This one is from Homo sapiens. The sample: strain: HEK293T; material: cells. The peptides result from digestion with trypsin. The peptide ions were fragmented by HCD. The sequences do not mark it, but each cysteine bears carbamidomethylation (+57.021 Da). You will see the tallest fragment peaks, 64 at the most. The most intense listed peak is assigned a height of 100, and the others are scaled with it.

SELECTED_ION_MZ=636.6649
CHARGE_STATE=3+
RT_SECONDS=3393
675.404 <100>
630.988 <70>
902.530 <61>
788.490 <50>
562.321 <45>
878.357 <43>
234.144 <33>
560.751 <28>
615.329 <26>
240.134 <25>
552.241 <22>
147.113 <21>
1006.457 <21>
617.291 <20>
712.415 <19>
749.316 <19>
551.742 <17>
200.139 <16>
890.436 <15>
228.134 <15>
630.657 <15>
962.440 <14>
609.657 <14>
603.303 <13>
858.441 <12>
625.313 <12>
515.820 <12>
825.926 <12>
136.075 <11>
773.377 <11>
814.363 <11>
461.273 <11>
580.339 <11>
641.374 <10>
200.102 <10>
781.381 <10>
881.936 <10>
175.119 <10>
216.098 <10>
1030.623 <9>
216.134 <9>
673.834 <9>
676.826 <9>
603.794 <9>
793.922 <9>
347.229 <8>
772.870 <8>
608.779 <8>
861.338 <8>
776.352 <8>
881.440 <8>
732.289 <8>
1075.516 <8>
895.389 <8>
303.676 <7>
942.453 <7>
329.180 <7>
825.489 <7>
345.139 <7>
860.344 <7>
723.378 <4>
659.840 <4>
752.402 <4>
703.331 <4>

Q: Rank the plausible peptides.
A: KEM(ox)TNEEKNIITNLSK (confident, 99%)

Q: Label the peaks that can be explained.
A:
ion	m/z
y(1)	147.113
NI-CO internal	200.139
TN internal	216.098
y(2)-H2O	216.134
NI internal	228.134
y(2)	234.144
b(2)-H2O	240.134
ITN internal	329.180
TNE internal	345.139
y(3)	347.229
y(4)	461.273
y(9)²⁺	515.820
b(9)-H2O²⁺	551.742
b(9)-NH3²⁺	552.241
b(9)²⁺	560.751
y(5)	562.321
y(10)²⁺	580.339
b(10)-NH3²⁺	608.779
parent-CH4SO³⁺	615.329
b(10)²⁺	617.291
parent-H2O³⁺	630.657
parent-NH3³⁺	630.988
b(11)²⁺	673.834
y(6)	675.404
b(6)-NH3	732.289
b(6)	749.316
y(13)²⁺	752.402
b(13)-NH3²⁺	772.870
b(13)-NH3²⁺+i	773.377
b(13)²⁺	781.381
y(7)	788.490
y(14)-CH4SO²⁺	793.922
b(7)-CH4SO	814.363
y(14)²⁺	825.926
y(15)-CH4SO²⁺	858.441
b(7)-H2O	860.344
b(7)-NH3	861.338
b(7)	878.357
b(15)²⁺	881.440
y(15)-NH3²⁺	881.936
y(15)²⁺	890.436
y(8)	902.530
b(8)-CH4SO	942.453
b(8)	1006.457
y(9)	1030.623

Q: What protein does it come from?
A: DNA topoisomerase 1 (TOP1, P11387), residues 284 to 299.